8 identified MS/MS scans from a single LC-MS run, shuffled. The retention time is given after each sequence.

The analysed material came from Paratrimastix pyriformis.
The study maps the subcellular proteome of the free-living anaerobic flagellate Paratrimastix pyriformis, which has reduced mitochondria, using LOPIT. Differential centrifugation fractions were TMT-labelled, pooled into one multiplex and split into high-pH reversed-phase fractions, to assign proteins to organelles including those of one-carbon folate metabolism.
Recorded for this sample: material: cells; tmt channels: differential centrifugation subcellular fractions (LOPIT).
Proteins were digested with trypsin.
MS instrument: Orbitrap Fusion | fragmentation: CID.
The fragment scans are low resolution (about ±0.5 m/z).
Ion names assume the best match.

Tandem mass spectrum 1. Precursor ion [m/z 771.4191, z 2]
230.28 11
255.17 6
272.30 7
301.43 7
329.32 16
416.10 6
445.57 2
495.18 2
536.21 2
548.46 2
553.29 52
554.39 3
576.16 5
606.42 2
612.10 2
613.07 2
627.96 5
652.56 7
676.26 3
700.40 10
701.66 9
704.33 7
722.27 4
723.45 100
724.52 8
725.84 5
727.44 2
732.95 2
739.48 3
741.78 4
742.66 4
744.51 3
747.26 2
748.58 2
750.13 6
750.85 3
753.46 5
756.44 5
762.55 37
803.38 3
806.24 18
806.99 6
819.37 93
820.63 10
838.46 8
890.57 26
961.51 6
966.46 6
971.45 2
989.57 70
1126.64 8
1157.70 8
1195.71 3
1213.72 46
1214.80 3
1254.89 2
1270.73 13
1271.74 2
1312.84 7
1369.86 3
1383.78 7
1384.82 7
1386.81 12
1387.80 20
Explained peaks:
- 255.17: y2-NH3
- 272.30: y2
- 301.43: a1
- 329.32: b1
- 548.46: a3
- 553.29: y5
- 554.39: y5 isotope
- 652.56: y6
- 704.33: b4
- 723.45: y7
- 724.52: y7 isotope
- 762.55: p-H2O 2+
- 819.37: b5
- 820.63: y8-H2O
- 838.46: y8
- 890.57: b6
- 971.45: b7-H2O
- 989.57: b7
- 1126.64: y10
- 1157.70: b9
- 1195.71: y11-H2O
- 1213.72: y11
- 1214.80: y11 isotope
- 1270.73: b10
- 1271.74: b10 isotope
Leading candidate: [TMT6plex]-VSC[Carbamidomethyl]QDAVPALPR
Chance of being right: 99%
Retention time: 85.8 min

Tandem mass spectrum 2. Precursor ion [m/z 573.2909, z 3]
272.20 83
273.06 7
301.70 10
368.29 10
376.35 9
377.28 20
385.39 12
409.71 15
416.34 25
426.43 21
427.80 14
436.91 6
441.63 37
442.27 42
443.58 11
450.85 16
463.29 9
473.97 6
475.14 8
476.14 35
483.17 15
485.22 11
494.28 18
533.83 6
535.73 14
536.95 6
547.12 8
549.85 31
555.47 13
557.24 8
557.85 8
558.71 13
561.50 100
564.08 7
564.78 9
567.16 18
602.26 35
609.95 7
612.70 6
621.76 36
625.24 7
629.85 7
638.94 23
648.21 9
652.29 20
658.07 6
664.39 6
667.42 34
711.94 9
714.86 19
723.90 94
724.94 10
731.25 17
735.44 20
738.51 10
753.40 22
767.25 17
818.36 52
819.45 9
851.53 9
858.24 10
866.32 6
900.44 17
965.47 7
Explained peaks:
- 272.20: y2
- 301.70: y5 2+
- 377.28: b1
- 409.71: y7 2+
- 442.27: y4
- 483.17: y8 2+
- 485.22: b6-H2O 2+
- 494.28: b6 2+
- 533.83: y9 2+
- 549.85: b7-H2O 2+
- 558.71: b7 2+
- 602.26: y5
- 629.85: b8-H2O 2+
- 638.94: b8 2+
- 652.29: b3
- 667.42: b9 2+
- 714.86: b10-H2O 2+
- 723.90: b10 2+
- 731.25: y6
- 753.40: b4
- 818.36: y7
- 819.45: y7 isotope
- 900.44: b5
- 965.47: y8
Leading candidate: [TMT6plex]-FFQTFSEC[Carbamidomethyl]GLPR
Chance of being right: 99%
Retention time: 123.8 min

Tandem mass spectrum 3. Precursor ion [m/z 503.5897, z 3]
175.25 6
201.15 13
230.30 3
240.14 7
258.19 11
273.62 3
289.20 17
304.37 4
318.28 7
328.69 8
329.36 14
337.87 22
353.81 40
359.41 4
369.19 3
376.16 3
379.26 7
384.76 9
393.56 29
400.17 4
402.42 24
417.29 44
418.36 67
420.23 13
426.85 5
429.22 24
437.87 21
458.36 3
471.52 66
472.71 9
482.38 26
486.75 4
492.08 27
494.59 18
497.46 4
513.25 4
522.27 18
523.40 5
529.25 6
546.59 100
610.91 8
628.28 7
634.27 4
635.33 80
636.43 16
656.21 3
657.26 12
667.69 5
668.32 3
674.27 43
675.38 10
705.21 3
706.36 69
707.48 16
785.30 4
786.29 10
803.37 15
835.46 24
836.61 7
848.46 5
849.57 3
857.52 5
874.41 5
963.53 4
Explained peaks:
- 175.25: y1
- 273.62: y4 2+
- 289.20: y2
- 328.69: y5-H2O 2+
- 337.87: y5 2+
- 353.81: b4 2+
- 400.17: y3-NH3
- 402.42: y6 2+
- 417.29: y3
- 418.36: b5 2+
- 437.87: y7 2+
- 482.38: b6 2+
- 494.59: y8 2+
- 522.27: b2
- 523.40: b2 isotope
- 529.25: y4-NH3
- 546.59: b7 2+
- 610.91: b8 2+
- 635.33: b3
- 636.43: b3 isotope
- 657.26: y5-NH3
- 674.27: y5
- 675.38: y5 isotope
- 706.36: b4
- 707.48: b4 isotope
- 803.37: y6
- 835.46: b5
- 836.61: b5 isotope
- 874.41: y7
- 963.53: b6
Leading candidate: [TMT6plex]-EYIAEQEQNR
Chance of being right: 99%
Retention time: 53.8 min

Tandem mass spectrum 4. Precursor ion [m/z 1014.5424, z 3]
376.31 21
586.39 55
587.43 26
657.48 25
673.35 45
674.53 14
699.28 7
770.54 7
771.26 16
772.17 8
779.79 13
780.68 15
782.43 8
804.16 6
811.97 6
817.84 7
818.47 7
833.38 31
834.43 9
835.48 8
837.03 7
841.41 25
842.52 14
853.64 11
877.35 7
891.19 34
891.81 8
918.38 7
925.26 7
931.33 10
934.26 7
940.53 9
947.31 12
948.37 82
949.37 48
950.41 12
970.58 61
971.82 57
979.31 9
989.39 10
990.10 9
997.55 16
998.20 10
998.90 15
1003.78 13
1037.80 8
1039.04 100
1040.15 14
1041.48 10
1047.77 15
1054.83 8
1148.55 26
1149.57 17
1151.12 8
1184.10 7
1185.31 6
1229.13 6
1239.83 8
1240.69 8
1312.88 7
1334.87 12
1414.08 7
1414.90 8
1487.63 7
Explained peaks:
- 376.31: y1
- 586.39: y3
- 587.43: y3 isotope
- 657.48: b4
- 673.35: y4
- 674.53: y4 isotope
- 770.54: b5
- 779.79: b12-H2O 2+
- 833.38: y5
- 834.43: y5 isotope
- 841.41: b6
- 842.52: b6 isotope
- 891.19: b14 2+
- 931.33: y14 2+ or y6-NH3
- 947.31: b15 2+
- 948.37: y6
- 949.37: y6 isotope
- 970.58: b7
- 998.20: b16 2+
- 1047.77: b17 2+ or y7
- 1148.55: y8
- 1149.57: y8 isotope
- 1184.10: y19-H2O 2+
- 1240.69: y20-H2O 2+
- 1312.88: b10
Leading candidate: [TMT6plex]-LNSLLAEPNMTYGFLTVDC[Carbamidomethyl]SPIK[TMT6plex]
Chance of being right: 99%
Retention time: 164.6 min

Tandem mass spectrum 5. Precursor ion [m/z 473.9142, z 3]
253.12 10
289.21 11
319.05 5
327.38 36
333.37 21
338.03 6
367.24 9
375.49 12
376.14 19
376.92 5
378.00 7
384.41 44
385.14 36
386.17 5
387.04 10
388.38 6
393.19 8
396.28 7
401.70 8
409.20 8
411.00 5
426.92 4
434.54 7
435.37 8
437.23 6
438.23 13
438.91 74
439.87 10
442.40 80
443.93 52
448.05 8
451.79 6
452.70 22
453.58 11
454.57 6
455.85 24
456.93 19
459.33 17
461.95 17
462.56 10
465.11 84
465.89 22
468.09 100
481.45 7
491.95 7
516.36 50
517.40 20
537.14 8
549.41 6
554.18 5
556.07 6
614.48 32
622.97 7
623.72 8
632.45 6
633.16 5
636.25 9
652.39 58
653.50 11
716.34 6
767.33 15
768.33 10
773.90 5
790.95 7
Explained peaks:
- 289.21: y2
- 327.38: y6 2+
- 384.41: b5 2+
- 385.14: y7 2+
- 388.38: y3
- 438.23: b2
- 442.40: y8 2+
- 443.93: b6-H2O 2+
- 452.70: b6 2+
- 459.33: y4
- 468.09: p-H2O 3+
- 481.45: b7 2+
- 491.95: y9 2+
- 516.36: y5
- 517.40: y5 isotope
- 614.48: b10-H2O 2+
- 652.39: b4
- 767.33: b5
Leading candidate: [TMT6plex]-AHVDDHGAVNR
Chance of being right: 99%
Retention time: 28.9 min

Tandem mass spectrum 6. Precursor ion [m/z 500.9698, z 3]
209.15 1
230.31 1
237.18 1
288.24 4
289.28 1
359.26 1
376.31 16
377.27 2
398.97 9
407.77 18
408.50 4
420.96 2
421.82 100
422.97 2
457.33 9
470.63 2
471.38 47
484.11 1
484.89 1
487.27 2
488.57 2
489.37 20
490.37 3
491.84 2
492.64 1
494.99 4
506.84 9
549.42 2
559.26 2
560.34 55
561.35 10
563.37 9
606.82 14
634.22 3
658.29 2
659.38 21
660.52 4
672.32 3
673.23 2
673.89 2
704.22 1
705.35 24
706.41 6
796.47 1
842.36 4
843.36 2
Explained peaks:
- 376.31: y1
- 377.27: y1 isotope
- 398.97: y5 2+
- 421.82: b5 2+
- 471.38: b6 2+
- 487.27: b2
- 489.37: y2
- 490.37: y2 isotope
- 494.99: p-H2O 3+
- 506.84: b7 2+
- 560.34: y3
- 561.35: y3 isotope
- 563.37: b8 2+
- 634.22: b3
- 659.38: y4
- 660.52: y4 isotope
- 705.35: b4
- 706.41: b4 isotope
- 796.47: y5
- 842.36: b5
- 843.36: b5 isotope
Leading candidate: [TMT6plex]-EQFAHVALK[TMT6plex]
Chance of being right: 99%
Retention time: 76.6 min

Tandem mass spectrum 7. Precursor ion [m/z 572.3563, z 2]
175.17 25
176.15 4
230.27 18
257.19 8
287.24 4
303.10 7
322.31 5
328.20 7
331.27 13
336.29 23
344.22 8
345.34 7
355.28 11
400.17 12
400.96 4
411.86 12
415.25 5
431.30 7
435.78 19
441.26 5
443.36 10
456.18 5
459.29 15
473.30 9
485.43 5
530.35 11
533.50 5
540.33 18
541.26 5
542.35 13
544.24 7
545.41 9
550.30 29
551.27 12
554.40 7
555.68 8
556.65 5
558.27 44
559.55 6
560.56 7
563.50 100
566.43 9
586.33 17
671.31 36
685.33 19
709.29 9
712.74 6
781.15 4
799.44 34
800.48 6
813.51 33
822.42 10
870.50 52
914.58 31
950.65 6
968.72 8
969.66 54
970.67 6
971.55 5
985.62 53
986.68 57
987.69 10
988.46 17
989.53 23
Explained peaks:
- 175.17: y1
- 257.19: y2-NH3
- 303.10: a1
- 328.20: y3-NH3
- 331.27: b1
- 431.30: a2
- 441.26: b2-H2O
- 456.18: y4-NH3
- 459.29: b2
- 473.30: y4
- 530.35: a3
- 540.33: b3-H2O
- 558.27: b3
- 563.50: p-H2O 2+
- 586.33: y5
- 671.31: b4
- 685.33: y6
- 799.44: b5
- 800.48: b5 isotope
- 813.51: y7
- 870.50: b6
- 969.66: b7
- 970.67: b7 isotope
Leading candidate: [TMT6plex]-TQVIQAVR
Chance of being right: 99%
Retention time: 62.7 min

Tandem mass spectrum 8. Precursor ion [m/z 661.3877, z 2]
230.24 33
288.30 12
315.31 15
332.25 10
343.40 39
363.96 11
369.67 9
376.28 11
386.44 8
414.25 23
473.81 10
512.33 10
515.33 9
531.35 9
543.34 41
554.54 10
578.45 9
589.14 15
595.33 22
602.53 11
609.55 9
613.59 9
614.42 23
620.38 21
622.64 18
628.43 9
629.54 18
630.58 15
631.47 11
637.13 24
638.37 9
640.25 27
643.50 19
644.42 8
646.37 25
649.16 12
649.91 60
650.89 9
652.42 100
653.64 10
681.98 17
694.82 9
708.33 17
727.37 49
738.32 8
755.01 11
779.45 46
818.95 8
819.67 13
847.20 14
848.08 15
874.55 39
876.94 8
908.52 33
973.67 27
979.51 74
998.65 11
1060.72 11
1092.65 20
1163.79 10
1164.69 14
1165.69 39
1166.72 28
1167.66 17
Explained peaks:
- 315.31: a1
- 343.40: b1
- 414.25: b2
- 515.33: a3
- 543.34: b3
- 595.33: y5
- 614.42: b4
- 652.42: p-H2O 2+
- 708.33: y6
- 727.37: b5
- 779.45: y7
- 874.55: b6
- 908.52: y8
- 973.67: b7
- 979.51: y9
- 1060.72: b8
Leading candidate: [TMT6plex]-LAEALFVSSR
Chance of being right: 99%
Retention time: 113.1 min